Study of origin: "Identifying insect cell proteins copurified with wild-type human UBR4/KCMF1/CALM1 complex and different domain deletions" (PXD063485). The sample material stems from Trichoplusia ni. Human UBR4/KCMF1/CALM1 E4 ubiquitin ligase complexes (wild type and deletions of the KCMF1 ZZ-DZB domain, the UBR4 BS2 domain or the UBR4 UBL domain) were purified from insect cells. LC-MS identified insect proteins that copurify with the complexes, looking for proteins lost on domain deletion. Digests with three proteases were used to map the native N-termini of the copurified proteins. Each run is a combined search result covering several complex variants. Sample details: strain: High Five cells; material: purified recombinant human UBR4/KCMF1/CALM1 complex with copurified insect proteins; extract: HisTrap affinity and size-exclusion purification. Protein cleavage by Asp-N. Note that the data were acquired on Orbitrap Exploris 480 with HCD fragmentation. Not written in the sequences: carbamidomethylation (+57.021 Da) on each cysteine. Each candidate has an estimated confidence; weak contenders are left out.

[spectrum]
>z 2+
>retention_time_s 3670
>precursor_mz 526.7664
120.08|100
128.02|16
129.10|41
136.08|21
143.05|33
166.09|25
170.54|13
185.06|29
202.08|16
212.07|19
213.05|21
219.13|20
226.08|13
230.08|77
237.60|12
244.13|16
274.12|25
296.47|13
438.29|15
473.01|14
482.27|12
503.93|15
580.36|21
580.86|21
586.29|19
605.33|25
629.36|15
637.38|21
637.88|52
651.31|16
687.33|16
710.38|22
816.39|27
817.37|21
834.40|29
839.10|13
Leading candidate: DNIDKTFLS [high]
Formula: C46H73N11O17; Calculated mass: 1051.5186 Da; Precursor mass error: -0.3 ppm; Backbone bonds with an ion: 5 of 8; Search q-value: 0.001; Protein's organism: Trichoplusia ni; Residues whose order the peaks leave open: D1-N2, D4-K5, L8-S9
Assignments:
- 120.08: F immonium
- 202.08: a(2)+
- 212.07: b(2)-H2O+
- 213.05: b(2)-NH3+
- 219.13: y(2)+
- 230.08: b(2)+
- 244.13: int DK
- 586.29: b(5)+
- 687.33: b(6)+
- 710.38: y(6)+
- 816.39: b(7)-H2O+
- 817.37: b(7)-NH3+
- 834.40: b(7)+